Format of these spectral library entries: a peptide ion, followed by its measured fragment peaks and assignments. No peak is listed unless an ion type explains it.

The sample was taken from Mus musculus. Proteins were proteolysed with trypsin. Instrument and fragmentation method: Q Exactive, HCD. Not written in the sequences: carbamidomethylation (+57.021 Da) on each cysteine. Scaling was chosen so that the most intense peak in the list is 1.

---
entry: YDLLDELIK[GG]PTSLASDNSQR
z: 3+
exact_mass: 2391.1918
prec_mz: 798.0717
msms:
  1175.565: 1.00  # y11
  777.347: 0.44  # y7
  706.317: 0.35  # y6
  392.181: 0.35  # b3
  279.097: 0.32  # b2
  709.354: 0.28  # y12^2
  890.426: 0.19  # y8
  358.161: 0.18  # internal-LDE
  862.424: 0.18  # b7
  977.468: 0.18  # y9
  471.245: 0.16  # internal-LLDE
  504.251: 0.16  # y4
  1417.697: 0.08  # y12
  251.103: 0.07  # a2
  588.287: 0.07  # y11^2
  356.228: 0.07  # internal-IK[GG]
  699.363: 0.06  # b11-H2O^2
  700.354: 0.06  # y12-H2O^2
  245.076: 0.06  # internal-DE
  749.335: 0.05  # b6
  175.119: 0.05  # y1
  619.278: 0.04  # y5
  201.122: 0.04  # internal-SL
Match confidence: firm